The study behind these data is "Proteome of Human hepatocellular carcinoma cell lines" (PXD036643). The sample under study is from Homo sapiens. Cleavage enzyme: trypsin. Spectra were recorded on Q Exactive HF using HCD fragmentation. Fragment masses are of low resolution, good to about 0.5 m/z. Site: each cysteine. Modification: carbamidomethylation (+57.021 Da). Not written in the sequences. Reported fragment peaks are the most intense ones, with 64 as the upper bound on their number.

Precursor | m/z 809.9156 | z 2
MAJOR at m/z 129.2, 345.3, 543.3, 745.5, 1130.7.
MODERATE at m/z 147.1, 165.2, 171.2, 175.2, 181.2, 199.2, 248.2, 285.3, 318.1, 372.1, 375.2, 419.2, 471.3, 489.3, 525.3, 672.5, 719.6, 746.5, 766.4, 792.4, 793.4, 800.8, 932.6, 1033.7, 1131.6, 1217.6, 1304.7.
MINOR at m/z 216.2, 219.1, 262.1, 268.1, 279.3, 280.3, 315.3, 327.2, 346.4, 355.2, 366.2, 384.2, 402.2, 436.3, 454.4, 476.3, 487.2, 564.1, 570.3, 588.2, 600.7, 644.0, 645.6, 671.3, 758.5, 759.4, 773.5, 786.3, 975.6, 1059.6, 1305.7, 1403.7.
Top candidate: KSVSSPTSSNTPTPTK [confident]
Calculated mass: 1617.8210 Da
Protein match: Cytospin-B (SPECC1, Q5M775)
Protein's organism: Homo sapiens
Neutral mass: 1617.817 Da
Order not shown by the fragments: K1-S2, P12-T13
Peak assignments:
345.3  y3
1130.7  y11
543.3  y5
129.2  y1-H2O
1304.7  y13
1217.6  y12
199.2  b2-NH3
147.1  y1
1131.6  y11+i
471.3  b5-H2O
248.2  y2
1033.7  y10
932.6  y9
489.3  b5
216.2  b2
758.5  y7
327.2  y3-H2O
1305.7  y13+i
384.2  b4-H2O
975.6  b10
402.2  b4
1403.7  y14
315.3  b3